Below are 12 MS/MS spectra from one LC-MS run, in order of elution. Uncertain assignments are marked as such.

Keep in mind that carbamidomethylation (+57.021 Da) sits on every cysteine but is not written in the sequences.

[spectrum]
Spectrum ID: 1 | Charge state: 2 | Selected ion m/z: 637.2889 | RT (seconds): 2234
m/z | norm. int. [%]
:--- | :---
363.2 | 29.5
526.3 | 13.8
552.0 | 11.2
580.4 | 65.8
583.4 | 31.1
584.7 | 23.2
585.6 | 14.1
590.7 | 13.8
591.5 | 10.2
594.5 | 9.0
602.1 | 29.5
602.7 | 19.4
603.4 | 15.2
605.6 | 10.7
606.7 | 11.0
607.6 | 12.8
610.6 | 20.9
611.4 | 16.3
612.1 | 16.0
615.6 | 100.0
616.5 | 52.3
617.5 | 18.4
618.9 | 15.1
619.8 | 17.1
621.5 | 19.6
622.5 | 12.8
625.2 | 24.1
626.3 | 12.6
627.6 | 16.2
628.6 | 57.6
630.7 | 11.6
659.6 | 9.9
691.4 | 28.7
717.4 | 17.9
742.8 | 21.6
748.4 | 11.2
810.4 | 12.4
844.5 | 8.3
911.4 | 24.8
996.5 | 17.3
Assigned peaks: 363.2 is y3 +SEK, 526.3 is y4 +Y, 583.4 is y5 +G, 810.4 is y7 +NI, 996.5 is y9 +GE, 580.4 is y10^2 +Y, 691.4 is b6, 748.4 is b7 +G, 911.4 is b8 +Y, 628.6 is p-18^2
Best candidate: [Carbamyl]-AYGENIGYSEK
Conf.: 0.85
Not ruled out: none of these (0.15)
Share of listed intensity explained: 33%; Bonds covered: 6 of 10; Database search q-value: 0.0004

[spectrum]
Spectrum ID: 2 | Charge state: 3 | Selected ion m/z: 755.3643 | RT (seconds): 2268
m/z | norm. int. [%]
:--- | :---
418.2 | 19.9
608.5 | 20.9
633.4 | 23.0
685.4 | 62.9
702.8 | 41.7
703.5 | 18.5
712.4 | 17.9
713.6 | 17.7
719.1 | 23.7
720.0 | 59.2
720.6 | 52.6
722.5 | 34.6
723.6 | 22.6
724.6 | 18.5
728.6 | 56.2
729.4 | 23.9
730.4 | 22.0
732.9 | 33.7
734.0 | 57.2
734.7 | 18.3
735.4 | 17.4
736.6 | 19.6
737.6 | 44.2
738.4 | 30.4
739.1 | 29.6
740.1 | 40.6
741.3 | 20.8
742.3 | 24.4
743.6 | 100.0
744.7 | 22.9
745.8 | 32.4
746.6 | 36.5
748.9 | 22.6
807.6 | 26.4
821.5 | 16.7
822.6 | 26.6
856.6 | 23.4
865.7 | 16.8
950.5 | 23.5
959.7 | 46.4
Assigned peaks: 418.2 is y4, 633.4 is y6 +SQ, 821.5 is y8 +ST, 950.5 is y9 +E, 608.5 is b13^2, 722.5 is b15^2 +VE, 959.7 is b20^2, 807.6 is b17-18^2
Best candidate: [Carbamyl]-KAEGATLSNATGAVESTSQAGDR
Conf.: 0.30
Not ruled out: none of these (0.70)

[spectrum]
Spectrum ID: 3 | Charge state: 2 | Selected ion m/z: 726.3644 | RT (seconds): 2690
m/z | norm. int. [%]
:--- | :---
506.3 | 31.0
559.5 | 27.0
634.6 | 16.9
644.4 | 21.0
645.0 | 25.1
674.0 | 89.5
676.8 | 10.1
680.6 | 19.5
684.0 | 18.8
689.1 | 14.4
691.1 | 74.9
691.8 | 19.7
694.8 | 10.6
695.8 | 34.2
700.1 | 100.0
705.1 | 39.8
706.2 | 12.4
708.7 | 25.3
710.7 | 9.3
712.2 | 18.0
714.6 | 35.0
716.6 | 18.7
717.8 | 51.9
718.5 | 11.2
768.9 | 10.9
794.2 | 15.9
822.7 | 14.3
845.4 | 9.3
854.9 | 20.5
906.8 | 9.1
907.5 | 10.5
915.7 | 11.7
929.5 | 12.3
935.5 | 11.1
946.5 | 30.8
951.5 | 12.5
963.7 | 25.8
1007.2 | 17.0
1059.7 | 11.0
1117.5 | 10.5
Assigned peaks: no assignments
Best candidate: none found

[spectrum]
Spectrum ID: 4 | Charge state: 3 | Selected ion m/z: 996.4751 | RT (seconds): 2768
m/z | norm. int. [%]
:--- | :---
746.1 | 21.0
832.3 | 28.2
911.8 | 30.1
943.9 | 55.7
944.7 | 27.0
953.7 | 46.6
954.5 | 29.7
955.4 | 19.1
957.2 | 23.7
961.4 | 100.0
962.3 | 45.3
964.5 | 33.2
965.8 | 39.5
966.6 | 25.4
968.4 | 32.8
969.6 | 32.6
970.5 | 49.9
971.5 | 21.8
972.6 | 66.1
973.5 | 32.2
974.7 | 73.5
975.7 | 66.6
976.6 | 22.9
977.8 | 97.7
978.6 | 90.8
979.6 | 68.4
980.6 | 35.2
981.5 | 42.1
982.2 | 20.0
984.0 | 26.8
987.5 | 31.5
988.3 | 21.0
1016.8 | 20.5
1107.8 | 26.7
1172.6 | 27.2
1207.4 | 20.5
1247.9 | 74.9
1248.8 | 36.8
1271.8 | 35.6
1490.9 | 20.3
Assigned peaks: 972.6 is b18^2, 1107.8 is b21^2 +AQA, 1207.4 is b23^2 +Q[Deamidated]A, 1271.8 is b24^2 +Q, 1172.6 is y12 or b10
Best candidate: HHQEEVGELLGQIQGCGAAQAQ[Deamidated]AQAEAR
Conf.: 0.15
Not ruled out: HHQEEVGELLGQIQGCGAAQ[Deamidated]AQAQAEAR (0.15); HHQEEVGELLGQIQGCGAAQAQAQ[Deamidated]AEAR (0.10); none of these (0.60)

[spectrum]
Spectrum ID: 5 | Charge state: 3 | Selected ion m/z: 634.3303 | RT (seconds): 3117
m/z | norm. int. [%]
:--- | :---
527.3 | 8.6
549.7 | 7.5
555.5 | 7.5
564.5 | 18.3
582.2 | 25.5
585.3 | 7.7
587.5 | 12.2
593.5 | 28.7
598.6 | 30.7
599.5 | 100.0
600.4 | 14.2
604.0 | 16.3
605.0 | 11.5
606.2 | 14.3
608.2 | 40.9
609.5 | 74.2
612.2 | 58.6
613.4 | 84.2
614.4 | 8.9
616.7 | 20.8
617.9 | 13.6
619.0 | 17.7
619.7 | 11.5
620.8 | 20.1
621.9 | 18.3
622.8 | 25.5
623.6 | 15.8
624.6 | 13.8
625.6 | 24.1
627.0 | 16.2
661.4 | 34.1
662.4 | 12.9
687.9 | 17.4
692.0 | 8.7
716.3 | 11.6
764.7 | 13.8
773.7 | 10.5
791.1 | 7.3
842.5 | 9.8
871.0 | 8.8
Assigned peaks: no assignments
Best candidate: unknown

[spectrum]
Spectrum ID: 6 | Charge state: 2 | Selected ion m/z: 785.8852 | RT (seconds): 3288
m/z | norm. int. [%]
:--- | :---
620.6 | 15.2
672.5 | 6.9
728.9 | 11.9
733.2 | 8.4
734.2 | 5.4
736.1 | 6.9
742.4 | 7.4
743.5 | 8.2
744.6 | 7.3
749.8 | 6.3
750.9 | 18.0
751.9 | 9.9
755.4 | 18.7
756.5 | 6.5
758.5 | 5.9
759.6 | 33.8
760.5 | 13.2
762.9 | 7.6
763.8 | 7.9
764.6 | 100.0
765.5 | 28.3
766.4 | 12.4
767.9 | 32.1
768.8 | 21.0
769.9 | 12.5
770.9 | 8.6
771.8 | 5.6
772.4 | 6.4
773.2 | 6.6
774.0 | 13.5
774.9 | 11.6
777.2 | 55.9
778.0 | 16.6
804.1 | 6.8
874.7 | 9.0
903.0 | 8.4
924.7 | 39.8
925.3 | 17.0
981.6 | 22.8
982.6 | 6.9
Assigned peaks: 672.5 is y6, 924.7 is y8 +HD, 981.6 is y9 +G, 728.9 is y13^2, 777.2 is p-18^2, 982.6 is y9 13C
Best candidate: [Carbamyl]-ATDCVGHDVATLLR
Conf.: 0.30
Not ruled out: none of these (0.70)

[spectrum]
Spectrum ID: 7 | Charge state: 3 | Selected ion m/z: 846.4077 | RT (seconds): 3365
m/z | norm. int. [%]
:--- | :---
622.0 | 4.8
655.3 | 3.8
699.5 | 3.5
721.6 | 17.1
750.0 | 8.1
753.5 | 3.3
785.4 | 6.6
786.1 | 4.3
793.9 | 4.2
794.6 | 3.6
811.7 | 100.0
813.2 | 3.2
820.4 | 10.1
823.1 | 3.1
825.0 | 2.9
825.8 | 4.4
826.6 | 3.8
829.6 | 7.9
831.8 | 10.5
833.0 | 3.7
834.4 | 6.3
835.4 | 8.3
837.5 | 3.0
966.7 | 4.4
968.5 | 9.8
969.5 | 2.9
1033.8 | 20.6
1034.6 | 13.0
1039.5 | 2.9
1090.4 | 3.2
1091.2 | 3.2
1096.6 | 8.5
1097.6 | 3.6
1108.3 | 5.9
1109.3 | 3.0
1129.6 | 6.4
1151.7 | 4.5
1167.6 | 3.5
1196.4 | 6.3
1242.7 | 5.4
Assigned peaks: 753.5 is y7, 968.5 is y9 +SQ, 1039.5 is y10 +A, 1096.6 is y11 +G, 1167.6 is y12 +A, 1129.6 is b10, 1242.7 is b11 +L, 721.6 is b13^2 +QA, 750.0 is b14^2 +G, 785.4 is b15^2 +A, 966.7 is b18^2 +SQF, 820.4 is b16-18^2 or b16-17^2, 969.5 is y9 13C, 1097.6 is y11 13C
Best candidate: [Carbamyl]-LSELDDRADALQAGASQFETSAAK
Conf.: 0.30
Not ruled out: none of these (0.70)

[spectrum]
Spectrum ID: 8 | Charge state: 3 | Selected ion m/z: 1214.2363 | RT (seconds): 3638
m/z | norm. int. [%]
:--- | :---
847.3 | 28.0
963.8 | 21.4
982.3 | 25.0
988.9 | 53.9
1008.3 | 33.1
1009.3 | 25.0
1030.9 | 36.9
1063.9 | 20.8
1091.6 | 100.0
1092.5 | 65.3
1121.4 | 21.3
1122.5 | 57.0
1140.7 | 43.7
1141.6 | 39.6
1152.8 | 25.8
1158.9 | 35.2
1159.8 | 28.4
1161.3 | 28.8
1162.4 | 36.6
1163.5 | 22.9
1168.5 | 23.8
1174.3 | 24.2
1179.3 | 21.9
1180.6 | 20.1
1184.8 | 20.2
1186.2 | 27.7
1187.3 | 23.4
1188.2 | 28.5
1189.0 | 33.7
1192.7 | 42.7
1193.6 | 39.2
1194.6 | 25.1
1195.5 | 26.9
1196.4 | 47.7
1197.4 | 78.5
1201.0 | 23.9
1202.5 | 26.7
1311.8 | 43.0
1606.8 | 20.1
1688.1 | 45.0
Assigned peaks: 988.9 is y17^2, 1196.4 is y20^2 +LWD, 1606.8 is y26^2, 1688.1 is y27^2 +Y, 1162.4 is b17^2, 1311.8 is b20^2 +GLQ, 1121.4 is a8
Best candidate: HQYYNQEWTLWDRFEVQGLQPN[Deamidated]GEEMTLK
Conf.: 0.30
Not ruled out: HQYYNQEWTLWDRFEVQGLQPNGEEMTLK picked at isotope +1 (0.10); HQYYNQEWTLWDRFEVQGLQ[Deamidated]PNGEEMTLK (0.05); none of these (0.55)

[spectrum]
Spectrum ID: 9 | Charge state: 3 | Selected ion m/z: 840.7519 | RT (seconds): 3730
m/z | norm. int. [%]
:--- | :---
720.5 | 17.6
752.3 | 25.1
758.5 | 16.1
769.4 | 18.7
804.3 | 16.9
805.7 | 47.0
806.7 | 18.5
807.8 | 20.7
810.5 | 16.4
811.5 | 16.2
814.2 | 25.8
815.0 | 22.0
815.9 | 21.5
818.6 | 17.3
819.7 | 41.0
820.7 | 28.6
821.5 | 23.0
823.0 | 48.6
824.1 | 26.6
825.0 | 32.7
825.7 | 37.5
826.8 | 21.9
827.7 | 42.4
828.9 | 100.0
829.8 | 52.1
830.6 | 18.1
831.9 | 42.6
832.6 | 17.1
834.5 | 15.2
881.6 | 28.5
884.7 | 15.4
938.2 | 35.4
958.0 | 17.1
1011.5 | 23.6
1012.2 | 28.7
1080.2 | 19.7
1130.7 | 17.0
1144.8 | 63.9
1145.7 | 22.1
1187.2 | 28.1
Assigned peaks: 752.3 is y6, 825.0 is y14^2, 881.6 is y15^2 +L, 938.2 is y16^2 +I, 1011.5 is y17^2 +F, 1080.2 is y18^2 +H, 758.5 is b6, 827.7 is b14^2, 884.7 is b15^2 +L, 1144.8 is b19^2, 834.5 is p-18^3
Best candidate: VNFHFILFNNVDGHLYELDGR picked at isotope +1
Conf.: 0.40
Not ruled out: VN[Deamidated]FHFILFNNVDGHLYELDGR (0.10); VNFHFILFNN[Deamidated]VDGHLYELDGR (0.05); none of these (0.45)

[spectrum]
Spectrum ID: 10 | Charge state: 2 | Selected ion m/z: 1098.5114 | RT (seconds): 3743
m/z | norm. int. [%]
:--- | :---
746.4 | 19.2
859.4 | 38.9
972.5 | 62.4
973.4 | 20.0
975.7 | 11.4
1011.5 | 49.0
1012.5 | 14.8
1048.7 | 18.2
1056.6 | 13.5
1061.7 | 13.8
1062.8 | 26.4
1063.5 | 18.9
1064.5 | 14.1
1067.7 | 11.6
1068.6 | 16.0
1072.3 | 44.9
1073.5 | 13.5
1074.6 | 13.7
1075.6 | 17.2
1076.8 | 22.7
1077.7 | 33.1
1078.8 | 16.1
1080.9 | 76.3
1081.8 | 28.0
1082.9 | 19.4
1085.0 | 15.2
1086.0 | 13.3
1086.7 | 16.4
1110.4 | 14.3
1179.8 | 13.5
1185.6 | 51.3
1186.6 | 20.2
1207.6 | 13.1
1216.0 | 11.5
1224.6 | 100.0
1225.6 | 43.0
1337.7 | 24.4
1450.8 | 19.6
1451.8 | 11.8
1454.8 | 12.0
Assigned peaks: 1011.5 is y8, 1110.4 is y9 +V, 1224.6 is y10 +N, 1337.7 is y11 +I, 1450.8 is y12 +L, 1048.7 is y17^2, 746.4 is b6, 859.4 is b7 +L, 972.5 is b8 +I, 1185.6 is b10 +NV, 1207.6 is y10-17, 1068.6 is b9-18, 973.4 is b8 13C, 1012.5 is y8 13C, 1186.6 is b10 13C, 1225.6 is y10 13C, 1451.8 is y12 13C
Best candidate: [Carbamyl]-GQCDLELINVCNENSLFK
Conf.: 0.40
Not ruled out: none of these (0.60)

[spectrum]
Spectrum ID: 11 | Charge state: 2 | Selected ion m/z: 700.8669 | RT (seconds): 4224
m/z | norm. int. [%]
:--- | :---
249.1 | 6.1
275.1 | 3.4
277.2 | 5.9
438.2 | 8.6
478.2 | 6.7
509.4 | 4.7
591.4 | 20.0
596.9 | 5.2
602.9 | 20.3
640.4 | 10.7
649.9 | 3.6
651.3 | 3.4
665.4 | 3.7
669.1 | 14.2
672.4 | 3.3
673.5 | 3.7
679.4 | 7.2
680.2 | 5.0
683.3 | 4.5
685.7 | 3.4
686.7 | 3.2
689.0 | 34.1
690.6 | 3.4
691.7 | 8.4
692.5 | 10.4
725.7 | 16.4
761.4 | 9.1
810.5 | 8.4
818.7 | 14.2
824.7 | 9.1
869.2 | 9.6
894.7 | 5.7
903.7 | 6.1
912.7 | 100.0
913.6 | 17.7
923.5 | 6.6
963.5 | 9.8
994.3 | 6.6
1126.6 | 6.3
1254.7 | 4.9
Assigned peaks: 275.1 is y3 +GAK, 438.2 is y4 +Y, 509.4 is y5 +A, 640.4 is y6 +M, 810.5 is y8 +IG, 923.5 is y9 +I, 478.2 is b4, 591.4 is b5 +I, 761.4 is b7 +IG, 963.5 is b9 +MA, 1126.6 is b10 +Y, 1254.7 is b12 +GA, 679.4 is y7-18, 691.7 is p-18^2
Best candidate: [Carbamyl]-YSALIIGMAYGAK
Conf.: 0.90
Not ruled out: nothing close
Share of listed intensity explained: 26%; Bonds covered: 7 of 12; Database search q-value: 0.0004

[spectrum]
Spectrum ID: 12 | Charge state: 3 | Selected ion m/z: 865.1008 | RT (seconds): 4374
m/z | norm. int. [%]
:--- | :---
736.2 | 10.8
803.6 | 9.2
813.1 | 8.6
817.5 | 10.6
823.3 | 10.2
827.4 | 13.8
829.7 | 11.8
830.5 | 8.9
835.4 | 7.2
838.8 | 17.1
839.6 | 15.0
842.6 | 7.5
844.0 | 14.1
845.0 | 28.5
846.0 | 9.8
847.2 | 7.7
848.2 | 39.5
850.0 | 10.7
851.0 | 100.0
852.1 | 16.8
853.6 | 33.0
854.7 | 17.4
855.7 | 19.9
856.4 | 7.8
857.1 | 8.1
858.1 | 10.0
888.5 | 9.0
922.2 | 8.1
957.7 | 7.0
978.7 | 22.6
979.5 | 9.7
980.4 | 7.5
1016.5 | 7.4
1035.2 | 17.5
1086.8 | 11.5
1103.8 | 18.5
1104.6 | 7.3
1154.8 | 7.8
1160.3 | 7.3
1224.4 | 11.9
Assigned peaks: 817.5 is y6, 888.5 is y7 +A, 1016.5 is y8 +Q, 858.1 is y14^2, 922.2 is y15^2 +Q, 978.7 is y16^2 +L, 1035.2 is y17^2 +L, 1103.8 is y18^2 +H, 803.6 is y20^3 +TT, 827.4 is y21^3 +A, 853.6 is b15^2, 957.7 is b17^2 +AH, 1086.8 is b19^2 +EE, 1160.3 is b20^2 +F, 1224.4 is b21^2 +Q
Best candidate: [Carbamyl]-AATTHLLQVLEDLEQAHEEFQK
Conf.: 0.70
Not ruled out: none of these (0.30)

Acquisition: Organism(s): Mus musculus. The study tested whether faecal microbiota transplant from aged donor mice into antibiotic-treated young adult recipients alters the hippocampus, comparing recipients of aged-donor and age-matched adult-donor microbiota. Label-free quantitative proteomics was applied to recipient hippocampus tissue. The proteins had been digested by trypsin. Fragmentation was carried out by CID, with Orbitrap Fusion ETD as the instrument. MS2 resolution: low (0.5 m/z tolerance).